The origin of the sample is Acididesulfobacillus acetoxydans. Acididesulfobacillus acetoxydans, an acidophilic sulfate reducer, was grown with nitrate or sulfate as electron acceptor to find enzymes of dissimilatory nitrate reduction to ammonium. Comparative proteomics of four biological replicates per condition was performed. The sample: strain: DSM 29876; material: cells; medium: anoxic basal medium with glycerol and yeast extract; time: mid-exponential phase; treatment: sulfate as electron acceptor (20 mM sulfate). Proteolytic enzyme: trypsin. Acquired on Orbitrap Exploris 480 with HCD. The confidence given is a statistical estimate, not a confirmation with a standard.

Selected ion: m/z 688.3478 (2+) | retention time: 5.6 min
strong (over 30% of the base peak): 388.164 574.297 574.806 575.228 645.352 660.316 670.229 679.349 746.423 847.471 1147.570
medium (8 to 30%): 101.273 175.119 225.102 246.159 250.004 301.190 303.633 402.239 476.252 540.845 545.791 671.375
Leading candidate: EVGNETAAKTEAR
Confidence: high, 99%
Alternative assignments: none
PTMs: none; Molecular formula: C55H94N18O23; Monoisotopic mass: 1374.6739 Da; Explained intensity: 42%; Cleavages seen: 7 of 12; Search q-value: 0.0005; Source protein: FtsK gamma domain protein (DEACI_2087, A0A8S0X574); Residues: 274-286; Stretches of unproven order: E1-V2, N4-E5, A7-K9, T10-E11
Labelled peaks: 175.119 y(1), 246.159 y(2), 301.190 int(AKT), 476.252 y(4), 545.791 y(10)^2, 574.297 y(11)^2, 679.349 p-H2O^2, 746.423 y(7), 847.471 y(8), 1147.570 y(11)